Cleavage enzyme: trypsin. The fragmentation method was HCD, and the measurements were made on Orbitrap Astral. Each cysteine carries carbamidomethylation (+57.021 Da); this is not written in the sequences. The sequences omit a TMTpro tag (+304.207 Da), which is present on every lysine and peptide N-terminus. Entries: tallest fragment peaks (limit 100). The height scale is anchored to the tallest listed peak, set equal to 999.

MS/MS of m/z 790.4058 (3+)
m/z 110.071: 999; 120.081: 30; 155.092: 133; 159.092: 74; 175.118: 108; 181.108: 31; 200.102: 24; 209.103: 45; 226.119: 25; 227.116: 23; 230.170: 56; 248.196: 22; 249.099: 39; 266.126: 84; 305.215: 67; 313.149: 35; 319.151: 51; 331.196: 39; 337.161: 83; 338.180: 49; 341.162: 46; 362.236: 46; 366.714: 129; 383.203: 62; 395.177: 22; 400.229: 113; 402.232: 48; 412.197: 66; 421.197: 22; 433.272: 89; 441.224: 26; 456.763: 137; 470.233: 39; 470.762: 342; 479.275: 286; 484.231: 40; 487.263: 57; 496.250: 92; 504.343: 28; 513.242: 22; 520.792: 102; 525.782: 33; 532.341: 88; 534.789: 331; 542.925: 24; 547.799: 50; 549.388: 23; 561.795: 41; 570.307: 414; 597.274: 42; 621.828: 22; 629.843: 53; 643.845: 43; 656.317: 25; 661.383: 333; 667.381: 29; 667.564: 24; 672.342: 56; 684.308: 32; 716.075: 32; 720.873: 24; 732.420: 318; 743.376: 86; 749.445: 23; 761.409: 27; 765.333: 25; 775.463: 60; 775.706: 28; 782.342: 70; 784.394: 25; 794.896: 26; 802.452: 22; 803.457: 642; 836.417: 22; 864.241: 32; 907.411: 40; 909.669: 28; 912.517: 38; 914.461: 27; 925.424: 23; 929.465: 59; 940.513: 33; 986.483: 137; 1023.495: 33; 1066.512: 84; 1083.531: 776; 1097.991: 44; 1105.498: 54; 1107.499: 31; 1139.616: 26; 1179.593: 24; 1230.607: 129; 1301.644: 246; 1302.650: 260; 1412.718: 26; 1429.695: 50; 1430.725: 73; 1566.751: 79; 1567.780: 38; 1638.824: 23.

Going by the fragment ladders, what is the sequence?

At charge 3+, a precursor m/z of 790.4058 gives a neutral mass of 2368.196 Da.

Reading from the C-terminal end, the y series starts at water plus a proton (19.018):
y1 175.118: +156.100 = R
y ion 400.229: +225.111 = a gap consistent with P + Q
y ion 487.263: +87.034 = S
y ion 672.342: +185.079 = a gap consistent with A + N, or G + Q
y ion 743.376: +71.034 = A
y ion 929.465: +186.089 = W
y ion 986.483: +57.018 = G
y ion 1083.531: +97.048 = P
y ion 1230.607: +147.076 = F
y ion 1301.644: +71.037 = A
y ion 1429.695: +128.051 = Q
y ion 1566.751: +137.056 = H
From the last y ion to the whole peptide (MH+): 802.45 = an unassigned stretch

b series, read from the N-terminus, beginning at a proton (1.007):
b1 362.236: +361.229 = G with the terminal +304.21
b2 433.272: +71.036 = A
b3 532.341: +99.069 = V
b4 661.383: +129.042 = E
b5 732.420: +71.037 = A
b6 803.457: +71.037 = A
b7 940.513: +137.056 = H
b9 1139.616: +199.103 = a gap consistent with A + Q

That gives GAVEAAHQAFPGWA[185.079 Da]S[225.111 Da]R; these steps do not settle the rest.

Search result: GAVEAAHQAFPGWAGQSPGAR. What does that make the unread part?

The gap of 185.079 is GQ, calculated 185.080.
The gap of 225.111 is PGA, calculated 225.111.
Total: 2368.200 Da calculated, 2368.196 Da from the precursor.

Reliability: 0.99
Identified fragments: 110.071 -> Imm-H, 120.081 -> Imm-F, 159.092 -> Imm-W, 175.118 -> y1, 181.108 -> AH-28 internal, 200.102 -> QA internal, 209.103 -> AH internal, 226.119 -> PGA internal, 266.126 -> HQ internal, 305.215 -> intact tag, 313.149 -> QSP internal, 337.161 -> AHQ internal, 341.162 -> PGW internal, 362.236 -> b1, 383.203 -> y4-17, 400.229 -> y4, 412.197 -> PGWA internal, 433.272 -> b2, 470.233 -> y5-17, 470.762 -> b7^2, 484.231 -> HQAF internal, 487.263 -> y5, 504.343 -> a3, 525.782 -> b8-18^2, 532.341 -> b3, 534.789 -> b8^2, 561.795 -> b9-17^2, 570.307 -> b9^2, 597.274 -> PGWAGQ internal, 643.845 -> b10^2, 661.383 -> b4, 672.342 -> y7, 720.873 -> b12^2, 732.420 -> b5, 743.376 -> y8, 775.463 -> a6, 784.394 -> p-18^3, 803.457 -> b6, 912.517 -> a7, 929.465 -> y9, 940.513 -> b7, 986.483 -> y10, 1066.512 -> y11-17, 1083.531 -> y11, 1139.616 -> b9, 1230.607 -> y12, 1301.644 -> y13, 1302.650 -> y13 isotope, 1429.695 -> y14, 1566.751 -> y15